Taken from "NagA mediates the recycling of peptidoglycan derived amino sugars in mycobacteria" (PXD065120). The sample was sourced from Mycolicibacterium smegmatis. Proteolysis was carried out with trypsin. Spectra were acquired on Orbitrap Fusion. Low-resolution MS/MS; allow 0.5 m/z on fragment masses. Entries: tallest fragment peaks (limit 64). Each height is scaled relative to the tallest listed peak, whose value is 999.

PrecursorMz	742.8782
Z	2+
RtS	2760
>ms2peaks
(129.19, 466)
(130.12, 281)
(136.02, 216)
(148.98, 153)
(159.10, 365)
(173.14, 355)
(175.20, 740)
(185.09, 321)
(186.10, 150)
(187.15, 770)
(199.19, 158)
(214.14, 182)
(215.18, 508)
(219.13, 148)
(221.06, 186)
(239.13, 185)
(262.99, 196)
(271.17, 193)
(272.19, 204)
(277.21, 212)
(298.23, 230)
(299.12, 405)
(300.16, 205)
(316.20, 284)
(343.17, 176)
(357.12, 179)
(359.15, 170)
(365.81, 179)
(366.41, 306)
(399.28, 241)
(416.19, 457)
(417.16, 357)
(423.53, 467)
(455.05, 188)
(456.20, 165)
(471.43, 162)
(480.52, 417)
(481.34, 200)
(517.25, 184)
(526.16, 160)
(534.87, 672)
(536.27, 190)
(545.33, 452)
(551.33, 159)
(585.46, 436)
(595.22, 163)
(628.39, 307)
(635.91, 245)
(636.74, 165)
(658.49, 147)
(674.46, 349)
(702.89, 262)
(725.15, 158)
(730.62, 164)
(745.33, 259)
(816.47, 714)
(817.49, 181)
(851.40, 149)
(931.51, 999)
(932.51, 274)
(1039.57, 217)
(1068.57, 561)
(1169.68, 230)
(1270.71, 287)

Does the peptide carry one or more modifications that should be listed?
No.

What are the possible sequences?
TLTTHDAAEAWIR
How sure: 99%

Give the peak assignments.
y(8)	931.51
a(2)	187.15
y(1)	175.20
y(7)	816.47
y(9)^2	534.87
y(9)	1068.57
b(2)	215.18
y(4)	545.33
y(10)^2	585.46
imm(W)	159.10
y(5)	674.46
y(11)	1270.71
b(3)	316.20
y(8) iso1	932.51
y(6)	745.33
y(11)^2	635.91
b(4)-H2O	399.28
b(3)-H2O	298.23
y(10)	1169.68
y(2)-NH3	271.17
b(5)-H2O	536.27
y(7) iso1	817.49